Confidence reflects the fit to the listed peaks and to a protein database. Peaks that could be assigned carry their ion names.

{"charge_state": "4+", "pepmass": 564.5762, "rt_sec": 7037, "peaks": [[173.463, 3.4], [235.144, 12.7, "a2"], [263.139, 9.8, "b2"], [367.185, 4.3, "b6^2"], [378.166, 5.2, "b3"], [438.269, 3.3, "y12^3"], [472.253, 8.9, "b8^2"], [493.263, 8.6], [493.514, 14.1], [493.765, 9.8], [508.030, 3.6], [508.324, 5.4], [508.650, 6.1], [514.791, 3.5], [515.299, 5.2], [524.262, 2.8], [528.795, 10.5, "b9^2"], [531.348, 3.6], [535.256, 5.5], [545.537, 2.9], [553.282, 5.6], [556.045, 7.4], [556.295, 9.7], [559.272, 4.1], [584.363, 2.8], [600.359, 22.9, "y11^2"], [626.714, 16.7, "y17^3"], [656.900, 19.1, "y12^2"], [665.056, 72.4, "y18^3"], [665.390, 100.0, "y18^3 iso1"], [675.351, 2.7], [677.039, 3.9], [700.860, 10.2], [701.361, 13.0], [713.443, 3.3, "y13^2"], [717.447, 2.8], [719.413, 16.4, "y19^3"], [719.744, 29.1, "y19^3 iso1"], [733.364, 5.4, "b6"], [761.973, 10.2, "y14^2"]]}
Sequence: VYDQRAPLLAVDRISLAVQK
Match confidence: 90%
Not ruled out: n/a
Formula: C101H171N29O29
Cleavages seen: 7 of 19
Protein match: Phospholipid-transporting ATPase ABCA3 (Abca3, Q8R420)
Protein positions: 1389-1408
Species: Mus musculus
Neutral mass: 2254.276 Da
Order taken from the database: Q4-A6, A10-K20

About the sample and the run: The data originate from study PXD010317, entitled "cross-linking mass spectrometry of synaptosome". The specimen is from Mus musculus. Cleaved with trypsin. Run on LTQ Orbitrap Elite, fragmented with CID.